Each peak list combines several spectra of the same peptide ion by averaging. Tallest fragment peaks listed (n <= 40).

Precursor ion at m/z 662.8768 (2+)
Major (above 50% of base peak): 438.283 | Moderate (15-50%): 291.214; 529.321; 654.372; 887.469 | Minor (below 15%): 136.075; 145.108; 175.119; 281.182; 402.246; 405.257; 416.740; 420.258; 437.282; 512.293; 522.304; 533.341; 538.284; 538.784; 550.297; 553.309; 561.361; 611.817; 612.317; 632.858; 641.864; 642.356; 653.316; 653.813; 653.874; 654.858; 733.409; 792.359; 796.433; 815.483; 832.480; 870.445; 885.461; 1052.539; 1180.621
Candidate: [+144.1021]-RLDGSVDFK[+144.1021] (99%)
Mods: an iTRAQ 4-plex tag on the N-terminus and an iTRAQ 4-plex tag on K9 | Molecular formula: C53[13C]6H97N15[15N]2O17 | Stretches of unproven order: R1-D3, G4-V6
Fragment annotation:
291.214 → y1
438.283 → y2
553.309 → y3
796.433 → y6
529.321 → b3
887.469 → b7
512.293 → b3-NH3
870.445 → b7-NH3
653.874 → prec-H2O^2
145.108 → whole tag

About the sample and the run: Material from Plasmodium falciparum was analysed. Which fragmentation method? HCD.